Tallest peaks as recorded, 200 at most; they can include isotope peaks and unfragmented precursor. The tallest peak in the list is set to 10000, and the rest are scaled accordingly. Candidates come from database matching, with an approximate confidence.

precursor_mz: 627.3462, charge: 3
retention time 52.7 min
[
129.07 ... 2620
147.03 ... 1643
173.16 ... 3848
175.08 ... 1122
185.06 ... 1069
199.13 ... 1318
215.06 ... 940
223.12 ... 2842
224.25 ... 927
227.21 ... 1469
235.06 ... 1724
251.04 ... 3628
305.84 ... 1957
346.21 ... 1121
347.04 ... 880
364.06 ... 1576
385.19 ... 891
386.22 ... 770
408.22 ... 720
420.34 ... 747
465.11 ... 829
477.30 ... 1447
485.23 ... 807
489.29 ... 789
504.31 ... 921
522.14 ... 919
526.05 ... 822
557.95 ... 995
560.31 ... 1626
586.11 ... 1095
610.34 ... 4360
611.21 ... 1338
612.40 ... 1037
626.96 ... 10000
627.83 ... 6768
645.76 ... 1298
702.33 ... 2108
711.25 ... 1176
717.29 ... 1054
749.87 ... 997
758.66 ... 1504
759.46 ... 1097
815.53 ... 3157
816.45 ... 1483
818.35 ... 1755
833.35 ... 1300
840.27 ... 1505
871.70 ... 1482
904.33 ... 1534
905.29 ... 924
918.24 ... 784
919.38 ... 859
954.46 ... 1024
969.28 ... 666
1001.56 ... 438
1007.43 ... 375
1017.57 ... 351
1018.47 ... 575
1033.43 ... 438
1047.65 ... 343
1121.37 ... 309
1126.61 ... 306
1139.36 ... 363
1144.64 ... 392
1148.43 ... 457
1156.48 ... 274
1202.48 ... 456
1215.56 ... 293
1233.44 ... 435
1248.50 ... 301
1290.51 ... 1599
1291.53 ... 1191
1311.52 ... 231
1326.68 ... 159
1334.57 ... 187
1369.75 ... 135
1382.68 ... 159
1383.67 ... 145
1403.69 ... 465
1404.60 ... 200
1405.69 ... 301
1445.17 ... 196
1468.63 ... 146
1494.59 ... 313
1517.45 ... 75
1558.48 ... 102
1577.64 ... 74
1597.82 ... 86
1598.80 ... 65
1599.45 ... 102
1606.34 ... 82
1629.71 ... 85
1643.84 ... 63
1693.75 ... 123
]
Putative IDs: {"HLLLLGSELANARDETK": "99%"}
Modified residues: none; Formula: C81H138N24O27; Calculated monoisotopic mass: 1879.0163 Da; Intensity explained: 33%; Bonds covered: 10 of 16; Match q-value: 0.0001; Protein match: Moesin isoform X1 (msn.S, A0A1L8F270); Protein positions: 524-540; Organism: Xenopus laevis; Observed mass: 1879.017 Da; Order taken from the database: S7-E8, N11-T16
Peaks accounted for: 147.03 y1, 833.35 y7, 904.33 y8, 1017.57 y9, 1233.44 y11, 1290.51 y12, 645.76 y12 2+, 1403.69 y13, 702.33 y13 2+, 758.66 y14 2+, 1629.71 y15, 815.53 y15 2+, 871.70 y16 2+, 251.04 b2, 364.06 b3, 477.30 b4, 489.29 b9 2+, 1047.65 b10, 129.07 y1-H2O, 749.87 y14-H2O 2+, 346.21 b3-H2O, 223.12 a2, 905.29 y8 isotope, 1291.53 y12 isotope, 1404.60 y13 isotope

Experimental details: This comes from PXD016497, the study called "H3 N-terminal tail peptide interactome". The sample was sourced from Xenopus laevis. The sample: material: egg extract; extract: biotinylated H3.3 N-terminal tail peptide pull-down, streptavidin beads. Proteins were cut into peptides with trypsin. For these measurements the instrument was Orbitrap Fusion and fragmentation was done by HCD. MS2 resolution: low (0.5 m/z tolerance).